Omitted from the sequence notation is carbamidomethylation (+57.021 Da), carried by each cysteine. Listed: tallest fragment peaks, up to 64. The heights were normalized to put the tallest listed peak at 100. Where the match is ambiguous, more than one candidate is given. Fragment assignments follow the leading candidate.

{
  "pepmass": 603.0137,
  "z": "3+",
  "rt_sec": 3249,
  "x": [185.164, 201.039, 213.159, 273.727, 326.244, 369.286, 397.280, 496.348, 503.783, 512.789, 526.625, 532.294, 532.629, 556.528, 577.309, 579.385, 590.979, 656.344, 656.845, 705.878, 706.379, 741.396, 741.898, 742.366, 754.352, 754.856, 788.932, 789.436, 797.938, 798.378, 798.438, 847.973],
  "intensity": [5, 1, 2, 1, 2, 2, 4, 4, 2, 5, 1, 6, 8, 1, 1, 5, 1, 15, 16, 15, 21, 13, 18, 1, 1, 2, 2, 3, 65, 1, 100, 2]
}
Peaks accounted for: y8^2 512.789 | y9^2 577.309 | y11^2 656.344 | y12^2 705.878 | y13^2 741.396 | y14^2 797.938 | y14^3 532.294 | b2 213.159 | b3 326.244 | b4 397.280 | b5 496.348 | y14-18^2 788.932 | b6-18 579.385 | a2 185.164 | a4 369.286 | y14^3 isotope 532.629 | y11^2 isotope 656.845 | y12^2 isotope 706.379 | y13^2 isotope 741.898 | y14-18^2 isotope 789.436 | y14^2 isotope 798.438
Putative peptide: LVLAVTGEPFLVHFHK - 90%
Matched intensity: 96%
Cleavages seen: 6 of 15
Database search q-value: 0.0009
Precursor neutral mass: 1806.019 Da

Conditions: The protease here was trypsin. Peptides were fragmented with CID and the spectra were recorded on LTQ Orbitrap.